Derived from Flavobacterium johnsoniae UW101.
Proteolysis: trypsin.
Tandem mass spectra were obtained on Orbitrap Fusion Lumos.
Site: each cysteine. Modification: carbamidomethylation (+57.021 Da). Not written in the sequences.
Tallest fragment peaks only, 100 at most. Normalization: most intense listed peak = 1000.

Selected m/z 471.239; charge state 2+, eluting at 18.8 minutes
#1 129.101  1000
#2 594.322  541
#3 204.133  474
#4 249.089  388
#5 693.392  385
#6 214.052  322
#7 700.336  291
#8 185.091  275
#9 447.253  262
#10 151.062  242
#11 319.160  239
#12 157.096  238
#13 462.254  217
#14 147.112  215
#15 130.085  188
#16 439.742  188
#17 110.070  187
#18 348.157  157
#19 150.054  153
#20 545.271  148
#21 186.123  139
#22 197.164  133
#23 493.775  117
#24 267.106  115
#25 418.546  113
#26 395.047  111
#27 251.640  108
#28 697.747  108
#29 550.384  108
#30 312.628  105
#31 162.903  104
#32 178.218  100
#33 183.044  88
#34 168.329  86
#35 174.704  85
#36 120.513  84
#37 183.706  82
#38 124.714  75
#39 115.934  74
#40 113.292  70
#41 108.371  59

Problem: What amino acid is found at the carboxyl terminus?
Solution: That is lysine (K).

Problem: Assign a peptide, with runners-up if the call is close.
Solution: TM(ox)VFKDGK (confidence 99%)

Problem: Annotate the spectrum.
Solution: {"y1-H2O": 129.101, "y1-NH3": 130.085, "y1": 147.112, "b2-CH4SO": 185.091, "y2-H2O": 186.123, "y2": 204.133, "b2": 249.089, "y3": 319.160, "b3": 348.157, "y4": 447.253, "y5": 594.322, "y6": 693.392}

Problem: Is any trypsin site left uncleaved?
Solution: 1 altogether: after K5.

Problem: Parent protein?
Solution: YD repeat-containing protein (Fjoh_1170, A5FKR2), residues 47 to 54.